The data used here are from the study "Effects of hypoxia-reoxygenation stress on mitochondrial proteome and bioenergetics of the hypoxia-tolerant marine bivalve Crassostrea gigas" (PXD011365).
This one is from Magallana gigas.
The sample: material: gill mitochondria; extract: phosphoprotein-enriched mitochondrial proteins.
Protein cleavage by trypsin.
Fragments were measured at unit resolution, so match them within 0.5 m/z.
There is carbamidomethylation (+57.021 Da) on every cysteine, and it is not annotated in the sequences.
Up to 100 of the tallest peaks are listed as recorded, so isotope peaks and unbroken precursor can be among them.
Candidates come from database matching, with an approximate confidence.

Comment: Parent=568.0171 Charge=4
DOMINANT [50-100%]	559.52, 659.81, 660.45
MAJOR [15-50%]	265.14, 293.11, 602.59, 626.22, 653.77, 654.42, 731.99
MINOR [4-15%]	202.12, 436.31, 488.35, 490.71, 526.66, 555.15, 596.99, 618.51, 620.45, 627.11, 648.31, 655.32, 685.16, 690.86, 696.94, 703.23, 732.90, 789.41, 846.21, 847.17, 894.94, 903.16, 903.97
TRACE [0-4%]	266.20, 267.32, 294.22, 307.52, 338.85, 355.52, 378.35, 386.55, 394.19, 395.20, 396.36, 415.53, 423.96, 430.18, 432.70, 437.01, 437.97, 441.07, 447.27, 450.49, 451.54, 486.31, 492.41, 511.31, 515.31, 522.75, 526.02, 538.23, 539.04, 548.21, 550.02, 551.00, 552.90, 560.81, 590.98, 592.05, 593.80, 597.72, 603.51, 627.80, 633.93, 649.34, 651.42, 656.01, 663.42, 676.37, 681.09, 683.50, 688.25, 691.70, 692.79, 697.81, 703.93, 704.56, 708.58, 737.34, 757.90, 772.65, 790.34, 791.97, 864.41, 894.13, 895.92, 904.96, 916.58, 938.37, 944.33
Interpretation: YETANNNGVAHFLEHMFFK
How sure: 0.99
Could also be: none found
Formula: C104H145N27O29S; Calculated monoisotopic mass: 2268.0422 Da; Cleavages seen: 6 of 18; Neutral mass: 2268.039 Da
Peak assignments:
mz,ion
618.51,y9++
731.99,y12++ +GVA
526.66,y13+++ +N
903.16,y15++ +NN
602.59,y15+++
626.22,y16+++ +A
293.11,b2 +YE
555.15,y4-NH3
447.27,b4-H2O
265.14,a2
659.81,b12++ or y17+++